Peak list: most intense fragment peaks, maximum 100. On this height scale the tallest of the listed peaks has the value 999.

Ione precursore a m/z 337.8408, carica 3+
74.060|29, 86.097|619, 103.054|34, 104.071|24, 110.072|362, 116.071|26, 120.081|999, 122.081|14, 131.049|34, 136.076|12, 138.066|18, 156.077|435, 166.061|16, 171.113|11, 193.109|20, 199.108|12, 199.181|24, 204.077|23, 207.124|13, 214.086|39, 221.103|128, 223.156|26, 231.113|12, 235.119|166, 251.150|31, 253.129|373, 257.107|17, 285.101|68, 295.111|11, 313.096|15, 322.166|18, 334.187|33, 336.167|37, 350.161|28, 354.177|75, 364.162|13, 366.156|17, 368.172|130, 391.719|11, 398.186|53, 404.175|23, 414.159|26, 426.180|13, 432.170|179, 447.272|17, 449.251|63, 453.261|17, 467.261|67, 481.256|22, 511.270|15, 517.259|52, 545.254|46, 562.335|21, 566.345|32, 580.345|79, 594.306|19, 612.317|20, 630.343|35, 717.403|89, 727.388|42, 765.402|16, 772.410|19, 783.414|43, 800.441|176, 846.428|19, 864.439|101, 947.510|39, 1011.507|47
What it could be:
- FM(+15.99)HILTPH, 99%
Modifications: oxidation on M2; Chemical formula: C47H70N12O11S; Theoretical neutral mass: 1010.5008 Da; Explained intensity: 84%; Bond coverage: 7 of 7; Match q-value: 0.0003; Source protein: Ubiquitin-associated protein 2-like (UBAP2L, Q14157)
Identified fragments: 74.060 [imm T], 86.097 [imm L/I], 110.072 [imm H], 120.081 [imm F], 138.066 [y1-H2O], 156.077 [y1], 171.113 [internal TP-CO], 199.108 [internal TP], 223.156 [internal HI-CO], 231.113 [b2-CH4SO], 235.119 [y2-H2O], 251.150 [internal HI], 253.129 [y2], 257.107 [internal M(+15.99)H-CO], 285.101 [internal M(+15.99)H], 295.111 [b2], 336.167 [y3-H2O], 354.177 [y3], 368.172 [b3-CH4SO], 398.186 [internal M(+15.99)HI], 404.175 [a3], 414.159 [b3-H2O], 432.170 [b3], 449.251 [y4-H2O], 467.261 [y4], 481.256 [b4-CH4SO], 511.270 [internal M(+15.99)HIL], 517.259 [a4], 545.254 [b4], 562.335 [y5-H2O], 580.345 [y5], 717.403 [y6], 800.441 [y7-CH4SO], 846.428 [y7-H2O], 864.439 [y7], 1011.507 [prec]

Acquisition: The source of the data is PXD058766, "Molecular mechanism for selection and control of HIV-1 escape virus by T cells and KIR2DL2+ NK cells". The study covers Homo sapiens and Human immunodeficiency virus 1. Experimental condition: strain: CD4.221-C*12:02; material: B lymphoblastoid cells; treatment: HIV-1 NL4-3 PolV472A infection; genotype: virus Pol V472A mutant; time: 3 days post infection; extract: HLA class I peptides (W6/32 immunoprecipitation); fraction: even fraction pool. Was there a digestion step? No, the peptides were measured without protease treatment. Run on Q Exactive HF.